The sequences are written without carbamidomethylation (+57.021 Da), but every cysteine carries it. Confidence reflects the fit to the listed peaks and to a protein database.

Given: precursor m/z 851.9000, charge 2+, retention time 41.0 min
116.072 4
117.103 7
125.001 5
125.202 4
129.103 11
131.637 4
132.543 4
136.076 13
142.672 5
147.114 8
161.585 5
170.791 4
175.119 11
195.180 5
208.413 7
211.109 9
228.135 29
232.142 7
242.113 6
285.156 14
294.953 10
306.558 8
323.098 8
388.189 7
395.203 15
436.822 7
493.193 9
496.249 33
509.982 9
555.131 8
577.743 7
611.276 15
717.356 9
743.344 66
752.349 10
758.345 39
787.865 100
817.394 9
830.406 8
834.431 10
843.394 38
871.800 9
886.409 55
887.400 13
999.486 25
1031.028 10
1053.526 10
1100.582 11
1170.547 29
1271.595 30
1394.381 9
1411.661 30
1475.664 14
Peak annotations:
y(7)+ 886.409
y(6)+ 758.345
p-NH3++ 843.394
y(4)+ 496.249
y(13)-CH4SO+ 1411.661
y(11)+ 1271.595
b(2)+ 228.135
y(10)+ 1170.547
y(8)+ 999.486
y(3)+ 395.203
y(5)+ 611.276
y(13)+ 1475.664
b(3)+ 285.156
Y immonium 136.076
y(1)+ 175.119
b(2)-NH3+ 211.109
b(8)+ 817.394
y(2)+ 232.142
ID: VQGM[Oxidation]TGNIQFDTYGR [0.99]
Molecular formula: C72H111N21O25S; Matched intensity: 50%; Bonds covered: 12 of 14; Organism: Homo sapiens; Measured neutral mass: 1701.785 Da; Order taken from the database: V1-Q2, G6-N7

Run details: Source species: Homo sapiens. Peptide fragmentation: HCD.